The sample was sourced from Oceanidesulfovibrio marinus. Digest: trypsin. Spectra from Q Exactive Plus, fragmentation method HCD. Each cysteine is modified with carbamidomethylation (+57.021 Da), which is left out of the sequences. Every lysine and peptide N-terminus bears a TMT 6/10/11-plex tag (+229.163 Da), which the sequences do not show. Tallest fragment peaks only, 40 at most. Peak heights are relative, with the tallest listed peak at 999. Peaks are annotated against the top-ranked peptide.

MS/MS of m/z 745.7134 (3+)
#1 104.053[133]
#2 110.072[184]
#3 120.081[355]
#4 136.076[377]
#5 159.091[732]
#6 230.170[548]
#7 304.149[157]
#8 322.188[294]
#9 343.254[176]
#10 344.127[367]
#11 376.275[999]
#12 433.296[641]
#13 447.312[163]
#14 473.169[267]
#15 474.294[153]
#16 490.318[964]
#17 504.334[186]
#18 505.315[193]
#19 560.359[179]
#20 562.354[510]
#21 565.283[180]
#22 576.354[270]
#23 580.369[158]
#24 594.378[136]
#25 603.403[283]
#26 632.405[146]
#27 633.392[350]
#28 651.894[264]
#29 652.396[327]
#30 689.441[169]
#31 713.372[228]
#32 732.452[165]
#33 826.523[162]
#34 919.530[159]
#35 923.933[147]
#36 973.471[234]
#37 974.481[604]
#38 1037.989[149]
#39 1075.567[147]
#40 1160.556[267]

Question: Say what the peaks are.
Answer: 376.275 -> y1; 433.296 -> y2; 490.318 -> y3; 603.403 -> y4; 732.452 -> y5; 1075.567 -> y8; 343.254 -> b1; 974.481 -> b8; 1160.556 -> b9; 344.127 -> internal PMD; 473.169 -> internal PMDE; 104.053 -> immonium M; 159.091 -> immonium W; 230.170 -> tag ion

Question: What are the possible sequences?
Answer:
1) LVGDGMGDWPMDELGGK, confident